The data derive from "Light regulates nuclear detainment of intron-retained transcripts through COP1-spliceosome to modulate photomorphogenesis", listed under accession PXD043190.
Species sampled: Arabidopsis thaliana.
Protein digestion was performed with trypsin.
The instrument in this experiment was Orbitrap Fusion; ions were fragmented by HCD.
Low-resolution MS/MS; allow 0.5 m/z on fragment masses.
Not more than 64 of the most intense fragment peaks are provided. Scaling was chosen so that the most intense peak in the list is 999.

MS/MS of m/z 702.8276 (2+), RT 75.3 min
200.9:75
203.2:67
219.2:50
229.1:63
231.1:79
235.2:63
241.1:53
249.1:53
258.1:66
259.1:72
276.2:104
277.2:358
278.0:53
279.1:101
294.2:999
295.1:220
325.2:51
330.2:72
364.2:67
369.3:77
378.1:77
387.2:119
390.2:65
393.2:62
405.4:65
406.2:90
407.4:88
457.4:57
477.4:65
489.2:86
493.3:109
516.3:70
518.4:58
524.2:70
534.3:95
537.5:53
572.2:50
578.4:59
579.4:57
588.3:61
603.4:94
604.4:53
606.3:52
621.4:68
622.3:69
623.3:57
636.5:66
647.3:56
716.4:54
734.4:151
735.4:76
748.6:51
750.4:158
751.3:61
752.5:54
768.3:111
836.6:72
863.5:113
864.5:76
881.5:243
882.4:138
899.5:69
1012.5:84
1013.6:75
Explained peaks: y2 294.2, y3 393.2, y4 524.2, b5 606.3, b6 734.4, b7 881.5, b8 1012.5, y2-H2O 276.2, y2-NH3 277.2, b3-H2O 330.2, b5-H2O 588.3, b6-H2O 716.4, b7-H2O 863.5, b6 iso1 735.4, b7 iso1 882.4
Hits:
1. LSFEEQFMVFQ (confident)
Modified residues: none | Molecular formula: C66H93N13O19S | Monoisotopic mass: 1403.6431 Da | Precursor error: -1.8 ppm | Intensity explained: 42% | Precursor neutral mass: 1403.641 Da | Cleavage: one end was not made by the enzyme